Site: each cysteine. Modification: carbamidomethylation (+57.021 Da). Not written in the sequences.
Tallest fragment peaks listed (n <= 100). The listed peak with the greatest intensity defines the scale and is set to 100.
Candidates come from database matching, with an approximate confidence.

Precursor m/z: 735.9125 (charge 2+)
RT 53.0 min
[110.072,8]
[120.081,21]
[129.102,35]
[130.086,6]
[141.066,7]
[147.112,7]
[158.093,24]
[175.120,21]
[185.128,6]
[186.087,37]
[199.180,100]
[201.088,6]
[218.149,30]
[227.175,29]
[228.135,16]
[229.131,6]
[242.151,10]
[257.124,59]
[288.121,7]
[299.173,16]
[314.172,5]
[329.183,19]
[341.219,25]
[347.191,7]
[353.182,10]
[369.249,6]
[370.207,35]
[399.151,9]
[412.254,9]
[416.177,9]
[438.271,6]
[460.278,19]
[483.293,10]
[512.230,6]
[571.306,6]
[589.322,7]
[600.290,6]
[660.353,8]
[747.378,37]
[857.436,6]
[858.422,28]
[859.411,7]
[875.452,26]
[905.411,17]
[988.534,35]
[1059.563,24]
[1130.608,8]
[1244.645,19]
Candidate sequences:
1. LINAAIQSAEIEAK (0.99)
PTMs: none | Molecular formula: C64H111N17O22 | Calculated mass: 1469.8090 Da | Mass error: +1.0 ppm | Intensity explained: 84% | Bond coverage: 12 of 13 | Order not shown by the fragments: none
Interpreted peaks: 147.112 [y1]; 218.149 [y2]; 347.191 [y3]; 460.278 [y4]; 589.322 [y5]; 660.353 [y6]; 747.378 [y7]; 875.452 [y8]; 988.534 [y9]; 1059.563 [y10]; 1130.608 [y11]; 1244.645 [y12]; 227.175 [b2]; 341.219 [b3]; 412.254 [b4]; 483.293 [b5]; 129.102 [y1-18]; 130.086 [y1-17]; 329.183 [y3-18]; 571.306 [y5-18]; 857.436 [y8-18]; 858.422 [y8-17]; 199.180 [a2]; 158.093 [int(NA-28)]; 185.128 [int(AI)]; 186.087 [int(NA)]; 201.088 [int(AE)]; 228.135 [int(IN)]; 242.151 [int(IQ)]; 257.124 [int(NAA)]; 299.173 [int(INA)]; 314.172 [int(AEI)]; 370.207 [int(INAA)]; 416.177 [int(QSAE)]

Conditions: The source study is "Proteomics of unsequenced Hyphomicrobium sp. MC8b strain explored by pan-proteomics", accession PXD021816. The material is from Hyphomicrobium sp. MC8b. Sample details: strain: MC8b; material: cells; medium: mineral minimal medium; time: exponential phase; genome: PRJEB40967. The protease used was trypsin. The peptides were measured on Q Exactive HF.